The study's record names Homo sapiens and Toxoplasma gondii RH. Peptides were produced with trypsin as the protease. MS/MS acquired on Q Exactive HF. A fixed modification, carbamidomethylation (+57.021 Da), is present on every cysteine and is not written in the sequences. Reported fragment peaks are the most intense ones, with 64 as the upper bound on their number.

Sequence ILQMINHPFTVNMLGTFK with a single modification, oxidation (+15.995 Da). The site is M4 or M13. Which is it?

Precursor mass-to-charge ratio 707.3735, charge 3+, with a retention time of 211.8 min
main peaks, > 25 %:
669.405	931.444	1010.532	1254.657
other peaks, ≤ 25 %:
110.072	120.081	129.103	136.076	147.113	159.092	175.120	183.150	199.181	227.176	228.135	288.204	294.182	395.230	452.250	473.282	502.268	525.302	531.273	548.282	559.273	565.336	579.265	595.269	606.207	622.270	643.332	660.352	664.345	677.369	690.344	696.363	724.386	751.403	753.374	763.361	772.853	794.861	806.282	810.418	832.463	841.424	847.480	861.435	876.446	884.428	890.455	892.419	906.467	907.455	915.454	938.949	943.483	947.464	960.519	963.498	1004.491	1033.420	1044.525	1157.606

Assigned site M4: ILQM[Oxidation]INHPFTVNMLGTFK. For y7+ at 810.418, y9+ at 1010.532 and y11+ at 1254.657, M4 gives a match and placement on M13 gives none.

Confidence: confident, 99%
Annotation: y1+ 147.113, y2+ 294.182, y3+ 395.230, y4+ 452.250, y5+ 565.336, y6+ 696.363, y7+ 810.418, y9+ 1010.532, y10+ 1157.606, y11+ 1254.657, y13++ 753.374, y16++ 947.464, b2+ 227.176, b4+ 502.268, b8+ 963.498, y1-H2O+ 129.103, y16-NH3++ 938.949, a2+ 199.181, H immonium 110.072, F immonium 120.081